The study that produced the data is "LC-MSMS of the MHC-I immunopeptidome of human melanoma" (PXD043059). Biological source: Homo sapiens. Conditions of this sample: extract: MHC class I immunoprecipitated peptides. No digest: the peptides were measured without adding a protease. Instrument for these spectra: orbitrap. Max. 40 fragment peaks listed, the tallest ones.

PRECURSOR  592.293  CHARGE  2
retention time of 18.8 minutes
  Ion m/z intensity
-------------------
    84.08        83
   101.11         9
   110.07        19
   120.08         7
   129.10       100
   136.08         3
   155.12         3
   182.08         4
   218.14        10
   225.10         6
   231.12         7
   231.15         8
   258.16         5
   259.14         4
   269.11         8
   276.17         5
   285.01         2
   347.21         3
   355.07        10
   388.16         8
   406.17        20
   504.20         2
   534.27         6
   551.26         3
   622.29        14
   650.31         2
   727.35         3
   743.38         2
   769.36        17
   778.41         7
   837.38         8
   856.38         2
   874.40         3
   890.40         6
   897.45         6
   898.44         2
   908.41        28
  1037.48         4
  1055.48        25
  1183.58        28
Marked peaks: a1 101.11 | imm. H 110.07 | imm. F 120.08 | imm. Y 136.08 | y1 182.08 | b2-H2O 258.16 | b2-NH3 259.14 | y2 269.11 | b2 276.17 | b3 347.21 | y3-H2O 388.16 | y3 406.17 | y4 534.27 | b7 778.41 | y7 837.38 | y8-H2O 890.40 | b8-NH3 898.44 | y8 908.41 | y9-H2O 1037.48 | y9 1055.48 | p 1183.58
Putative IDs: {"KFASSEKHSY": "99%"}
Chemical formula: C53H78N14O17 | Monoisotopic mass: 1182.5669 Da | Explained intensity: 43% | Species: Homo sapiens | Residues the ladder does not order: S4-E6